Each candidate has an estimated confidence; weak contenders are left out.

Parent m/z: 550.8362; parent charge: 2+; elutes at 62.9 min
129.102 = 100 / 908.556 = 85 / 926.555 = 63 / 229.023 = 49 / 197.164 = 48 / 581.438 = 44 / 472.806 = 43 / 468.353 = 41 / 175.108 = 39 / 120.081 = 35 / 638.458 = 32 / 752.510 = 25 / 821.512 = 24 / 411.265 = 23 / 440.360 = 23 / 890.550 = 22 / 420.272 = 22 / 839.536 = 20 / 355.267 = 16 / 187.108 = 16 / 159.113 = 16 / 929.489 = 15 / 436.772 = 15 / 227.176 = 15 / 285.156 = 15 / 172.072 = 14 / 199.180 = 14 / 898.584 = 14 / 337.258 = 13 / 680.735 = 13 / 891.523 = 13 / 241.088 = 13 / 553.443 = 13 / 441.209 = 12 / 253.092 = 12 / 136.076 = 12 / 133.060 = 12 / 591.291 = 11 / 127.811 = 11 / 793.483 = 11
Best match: KILIIGNSSVG 0.65 / KLLIIGNSSVG 0.25 / KLLLIGNSSVG 0.10
Neutral mass: 1099.658 Da
Assigned peaks, assuming the first:
129.102 = 100 (?) / 908.556 = 85 (b9-H2O) / 926.555 = 63 (b9) / 229.023 = 49 (?) / 197.164 = 48 (?) / 581.438 = 44 (b5) / 472.806 = 43 (?) / 468.353 = 41 (b4) / 175.108 = 39 (y2) / 120.081 = 35 (?) / 638.458 = 32 (b6) / 752.510 = 25 (b7) / 821.512 = 24 (b8-H2O) / 411.265 = 23 (b8-H2O^2+) / 440.360 = 23 (a4) / 890.550 = 22 (?) / 420.272 = 22 (b8^2+) / 839.536 = 20 (b8) / 355.267 = 16 (b3) / 187.108 = 16 (internal-SV) / 159.113 = 16 (internal-SV-CO) / 929.489 = 15 (?) / 436.772 = 15 (?) / 227.176 = 15 (internal-IL) / 285.156 = 15 (internal-IGN) / 172.072 = 14 (internal-GN) / 199.180 = 14 (internal-IL-CO) / 898.584 = 14 (?) / 337.258 = 13 (b3-H2O) / 680.735 = 13 (?) / 891.523 = 13 (?) / 241.088 = 13 (?) / 553.443 = 13 (a5) / 441.209 = 12 (?) / 253.092 = 12 (?) / 136.076 = 12 (?) / 133.060 = 12 (?) / 591.291 = 11 (?) / 127.811 = 11 (?) / 793.483 = 11 (?)

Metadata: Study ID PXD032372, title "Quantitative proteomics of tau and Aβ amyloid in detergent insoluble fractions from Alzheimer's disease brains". Origin (species): Homo sapiens. Recorded for this sample: material: frontal cortex; clinical group: Alzheimer's disease. Digest: Lys-N. Fragmentation by HCD; spectra measured on Orbitrap Eclipse.